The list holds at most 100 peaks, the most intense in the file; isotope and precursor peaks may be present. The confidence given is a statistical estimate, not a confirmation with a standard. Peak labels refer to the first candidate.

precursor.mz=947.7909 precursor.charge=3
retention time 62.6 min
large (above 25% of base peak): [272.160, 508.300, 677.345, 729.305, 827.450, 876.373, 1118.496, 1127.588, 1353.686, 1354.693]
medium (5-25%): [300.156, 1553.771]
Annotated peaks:
a2+ 272.16
b2+ 300.16
y4+ 508.30
y12++ 677.35
b6+ 729.31
y7+ 827.45
b7+ 876.37
b9+ 1118.50
y10+ 1127.59
y12+ 1353.69
y12+ M+1 1354.69
y14+ 1553.77
Candidates:
1. (+57.02)-LEGEDQFLEVAEAPEATQATFPVHR, probability 0.40

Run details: The origin of the sample is Bos taurus. Conditions of this sample: strain: TBL20 (BL20 infected with Theileria annulata Hissar); material: extracellular vesicles from culture supernatant; treatment: Theileria annulata infection; time: 12 hours conditioning; medium: RPMI with 20% EV-depleted fetal calf serum; extract: ultracentrifugation EV pellet, tryptic digest. Proteins were subjected to digestion with trypsin. What were the spectra measured on? Q Exactive.